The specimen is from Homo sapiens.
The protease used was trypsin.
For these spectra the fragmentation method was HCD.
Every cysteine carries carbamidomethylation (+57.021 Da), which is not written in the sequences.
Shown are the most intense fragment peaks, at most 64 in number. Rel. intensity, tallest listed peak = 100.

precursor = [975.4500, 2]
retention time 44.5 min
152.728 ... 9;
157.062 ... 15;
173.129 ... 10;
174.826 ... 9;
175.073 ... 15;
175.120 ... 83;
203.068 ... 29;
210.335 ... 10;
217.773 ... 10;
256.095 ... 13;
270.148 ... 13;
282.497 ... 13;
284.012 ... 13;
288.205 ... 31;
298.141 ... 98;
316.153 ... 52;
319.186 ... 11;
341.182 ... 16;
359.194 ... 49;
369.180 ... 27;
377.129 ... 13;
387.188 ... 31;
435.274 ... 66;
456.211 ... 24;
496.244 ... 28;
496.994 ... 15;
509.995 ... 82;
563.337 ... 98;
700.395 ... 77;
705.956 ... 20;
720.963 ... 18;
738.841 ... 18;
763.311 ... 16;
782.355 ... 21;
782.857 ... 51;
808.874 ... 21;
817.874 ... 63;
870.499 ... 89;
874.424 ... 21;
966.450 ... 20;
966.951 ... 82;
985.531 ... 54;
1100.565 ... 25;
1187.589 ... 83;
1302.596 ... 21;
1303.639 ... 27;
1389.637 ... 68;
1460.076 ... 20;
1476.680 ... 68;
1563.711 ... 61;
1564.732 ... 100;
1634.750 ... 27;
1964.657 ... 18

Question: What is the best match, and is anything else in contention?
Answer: N[Deamidated]SIASSSDSDDGLHQFLR, 99%

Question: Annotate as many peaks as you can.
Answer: {"175.07": "a2", "175.12": "y1", "203.07": "b2", "288.21": "y2", "298.14": "b3-H2O", "316.15": "b3", "359.19": "a4", "369.18": "b4-H2O", "387.19": "b4", "435.27": "y3", "456.21": "b5-H2O", "563.34": "y4", "700.40": "y5", "738.84": "y13(2+)", "763.31": "b8", "782.36": "y14(2+)", "808.87": "y15-H2O(2+)", "817.87": "y15(2+)", "870.50": "y7", "874.42": "y16(2+)", "966.45": "prec-H2O(2+)", "966.95": "prec-NH3(2+)", "985.53": "y8", "1100.57": "y9", "1187.59": "y10", "1302.60": "y11", "1389.64": "y12", "1476.68": "y13", "1563.71": "y14", "1634.75": "y15"}

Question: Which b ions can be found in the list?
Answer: b2, b3, b4 and b8.

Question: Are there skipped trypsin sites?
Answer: None.

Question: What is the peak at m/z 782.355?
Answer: m/z 782.355 = y14(2+); the last 14 residues (SSSDSDDGLHQFLR), charge 2+.